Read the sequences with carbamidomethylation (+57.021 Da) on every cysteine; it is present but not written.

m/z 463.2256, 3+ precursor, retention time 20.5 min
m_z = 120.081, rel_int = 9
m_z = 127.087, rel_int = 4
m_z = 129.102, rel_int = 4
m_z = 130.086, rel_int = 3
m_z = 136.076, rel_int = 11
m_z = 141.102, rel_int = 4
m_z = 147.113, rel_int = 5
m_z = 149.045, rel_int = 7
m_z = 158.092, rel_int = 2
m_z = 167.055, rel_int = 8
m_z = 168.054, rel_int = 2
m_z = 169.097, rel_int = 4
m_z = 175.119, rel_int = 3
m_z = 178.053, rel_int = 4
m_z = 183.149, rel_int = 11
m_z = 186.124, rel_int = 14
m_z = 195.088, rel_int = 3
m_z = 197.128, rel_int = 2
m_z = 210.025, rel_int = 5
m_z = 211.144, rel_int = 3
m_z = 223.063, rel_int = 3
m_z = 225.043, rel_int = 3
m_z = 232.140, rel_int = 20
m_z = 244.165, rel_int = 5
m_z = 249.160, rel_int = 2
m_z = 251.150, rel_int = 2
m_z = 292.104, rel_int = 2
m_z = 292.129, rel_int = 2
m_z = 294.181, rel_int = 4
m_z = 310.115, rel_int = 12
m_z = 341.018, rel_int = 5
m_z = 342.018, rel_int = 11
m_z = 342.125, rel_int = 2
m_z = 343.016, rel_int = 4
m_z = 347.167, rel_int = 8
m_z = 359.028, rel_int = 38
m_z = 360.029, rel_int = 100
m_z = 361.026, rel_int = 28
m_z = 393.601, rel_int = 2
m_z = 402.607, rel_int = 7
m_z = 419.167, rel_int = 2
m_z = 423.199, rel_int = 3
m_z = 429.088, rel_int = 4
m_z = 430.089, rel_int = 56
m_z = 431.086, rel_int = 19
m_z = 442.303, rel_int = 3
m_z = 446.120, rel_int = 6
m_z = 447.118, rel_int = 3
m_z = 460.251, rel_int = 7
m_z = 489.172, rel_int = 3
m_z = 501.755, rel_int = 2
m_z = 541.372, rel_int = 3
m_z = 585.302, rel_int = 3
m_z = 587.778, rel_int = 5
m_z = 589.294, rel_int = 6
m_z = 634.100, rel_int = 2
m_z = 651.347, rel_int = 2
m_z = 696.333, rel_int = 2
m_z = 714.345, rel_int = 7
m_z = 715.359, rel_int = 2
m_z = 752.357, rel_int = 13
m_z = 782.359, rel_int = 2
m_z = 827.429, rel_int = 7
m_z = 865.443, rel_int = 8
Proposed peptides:
1. NVDGHLYELDGR, 0.99
Formula: C59H90N18O21
Mass error: +1.6 ppm
Share of listed intensity explained: 19%
Bond coverage: 9 of 11
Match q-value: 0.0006
Protein match: Ubiquitin carboxyl-terminal hydrolase isozyme L1 (UCHL1, P09936)
Organism: Homo sapiens
Neutral mass: 1386.655 Da
Peak labels: [(136.076, "imm. Y"), (158.092, "y1-NH3"), (175.119, "y1"), (186.124, "a2"), (232.140, "y2"), (347.167, "y3"), (460.251, "y4"), (501.755, "y8++"), (587.778, "y10++"), (589.294, "y5"), (752.357, "y6"), (865.443, "y7")]

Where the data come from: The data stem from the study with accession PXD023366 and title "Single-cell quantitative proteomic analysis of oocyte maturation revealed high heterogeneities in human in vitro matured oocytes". Sampled organism(s): Homo sapiens. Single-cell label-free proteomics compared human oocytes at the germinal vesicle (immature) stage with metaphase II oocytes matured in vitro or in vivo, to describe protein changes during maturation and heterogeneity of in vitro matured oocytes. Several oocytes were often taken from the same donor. Conditions of this sample: material: oocyte (single cell); time: metaphase II; treatment: in vivo maturation. enzyme=trypsin. Precursors were fragmented using HCD; instrument: Q Exactive HF.